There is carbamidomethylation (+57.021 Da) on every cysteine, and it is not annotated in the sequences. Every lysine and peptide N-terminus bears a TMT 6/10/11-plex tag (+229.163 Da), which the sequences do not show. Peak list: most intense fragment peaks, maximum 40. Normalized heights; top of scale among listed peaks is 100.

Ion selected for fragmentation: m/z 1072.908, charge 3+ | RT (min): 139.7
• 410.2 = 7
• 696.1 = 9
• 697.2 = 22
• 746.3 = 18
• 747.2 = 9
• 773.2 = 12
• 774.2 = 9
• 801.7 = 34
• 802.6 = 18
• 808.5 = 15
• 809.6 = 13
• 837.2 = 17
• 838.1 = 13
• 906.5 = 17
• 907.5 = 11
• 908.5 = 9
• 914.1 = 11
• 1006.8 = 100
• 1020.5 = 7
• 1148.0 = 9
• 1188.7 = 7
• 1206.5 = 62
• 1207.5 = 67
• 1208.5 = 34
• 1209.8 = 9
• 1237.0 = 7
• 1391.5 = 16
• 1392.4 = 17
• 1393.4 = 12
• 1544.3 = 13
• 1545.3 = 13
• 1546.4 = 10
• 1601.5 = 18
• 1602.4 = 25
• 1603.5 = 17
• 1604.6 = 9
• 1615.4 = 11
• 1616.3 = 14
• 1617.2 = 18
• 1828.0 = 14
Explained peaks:
y4 746.3
y5 906.5
y8 1207.5
y10 1391.5
y12^2 801.7
y13^2 837.2
b8 1020.5
b10 1206.5
b13^2 773.2
b14^2 808.5
b10-H2O 1188.7
y4 M+1 747.2
y5 M+1 907.5
y8 M+1 1208.5
y10 M+1 1392.4
Hits:
1) GSTPTSPYSVPQIAPLPSSTLCPICK (prob. 90%)
Modifications: only the fixed ones; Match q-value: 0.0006

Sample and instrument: Species listed for the study: Homo sapiens and Mus musculus. The protein sample was treated with trypsin for digestion. Fragment ions were generated by CID. Low-resolution MS/MS; allow 0.5 m/z on fragment masses.